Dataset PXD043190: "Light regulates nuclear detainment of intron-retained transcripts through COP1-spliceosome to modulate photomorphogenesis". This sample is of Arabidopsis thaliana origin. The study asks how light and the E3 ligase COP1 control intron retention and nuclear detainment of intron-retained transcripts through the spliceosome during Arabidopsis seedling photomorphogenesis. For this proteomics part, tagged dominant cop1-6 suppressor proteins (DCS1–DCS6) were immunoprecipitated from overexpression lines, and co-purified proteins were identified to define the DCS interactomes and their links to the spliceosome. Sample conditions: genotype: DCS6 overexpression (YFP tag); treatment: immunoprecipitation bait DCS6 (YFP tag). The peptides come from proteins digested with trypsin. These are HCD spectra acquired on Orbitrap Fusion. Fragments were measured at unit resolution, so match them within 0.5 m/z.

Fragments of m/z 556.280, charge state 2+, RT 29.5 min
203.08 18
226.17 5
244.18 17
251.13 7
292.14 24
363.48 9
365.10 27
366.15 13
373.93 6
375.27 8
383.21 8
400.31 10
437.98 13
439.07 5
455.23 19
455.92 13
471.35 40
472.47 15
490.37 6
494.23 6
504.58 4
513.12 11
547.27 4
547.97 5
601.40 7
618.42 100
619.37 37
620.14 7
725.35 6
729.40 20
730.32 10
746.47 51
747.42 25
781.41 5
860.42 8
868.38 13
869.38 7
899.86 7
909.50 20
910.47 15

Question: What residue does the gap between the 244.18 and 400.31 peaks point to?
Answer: Difference 156.13, in line with arginine (R) (residue mass 156.10).

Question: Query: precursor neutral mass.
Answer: M = (m/z − 1.00728) × 2 = 1110.545 Da.

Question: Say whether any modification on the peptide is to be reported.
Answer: No, nothing to report.

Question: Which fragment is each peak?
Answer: y2 244.18; y3 400.31; y4 471.35; y5 618.42; y6 746.47; y6²⁺ 373.93; y7 909.50; y7²⁺ 455.23; y8²⁺ 513.12; b2 203.08; b3 366.15; b4 494.23; b7 868.38; y2-H2O 226.17; y3-NH3 383.21; y5-NH3 601.40; y6-NH3 729.40; precursor-H2O²⁺ 547.27; y4 isotope 472.47; y5 isotope 619.37; y6-NH3 isotope 730.32; y6 isotope 747.42; b7 isotope 869.38; y7 isotope 910.47

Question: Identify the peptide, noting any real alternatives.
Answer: SDYQFARPK (prob. 0.99)

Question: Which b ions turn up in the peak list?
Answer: b2, b3, b4 and b7.